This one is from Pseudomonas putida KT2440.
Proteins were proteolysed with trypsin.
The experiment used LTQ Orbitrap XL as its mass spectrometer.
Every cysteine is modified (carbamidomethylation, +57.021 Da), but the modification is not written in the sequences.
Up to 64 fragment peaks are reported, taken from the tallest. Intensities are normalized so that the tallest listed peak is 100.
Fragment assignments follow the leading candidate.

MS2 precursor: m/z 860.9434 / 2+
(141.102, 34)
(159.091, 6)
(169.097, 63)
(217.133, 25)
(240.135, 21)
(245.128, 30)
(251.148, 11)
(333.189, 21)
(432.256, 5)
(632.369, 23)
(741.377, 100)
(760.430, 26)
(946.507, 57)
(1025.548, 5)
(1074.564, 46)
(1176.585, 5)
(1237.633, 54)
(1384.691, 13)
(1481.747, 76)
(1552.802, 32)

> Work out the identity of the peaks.
333.189: y3, 432.256: y4, 632.369: y6, 760.430: y7, 946.507: y8, 1074.564: y9, 1237.633: y10, 1384.691: y11, 1481.747: y12, 741.377: y12²⁺, 1552.802: y13, 169.097: b2, 240.135: b3, 141.102: a2, 217.133: internal PF-CO, 245.128: internal PF, 159.091: imm W

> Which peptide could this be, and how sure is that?
APAPFYQWQSLVTGR (secure, 99%)

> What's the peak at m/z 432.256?
You are looking at y4 at m/z 432.256, which corresponds to the last 4 residues (VTGR), charge 1+.

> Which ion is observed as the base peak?
m/z 741.377 represents y12²⁺, namely the last 12 residues (PFYQWQSLVTGR), charge 2+.

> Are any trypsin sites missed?
No missed sites.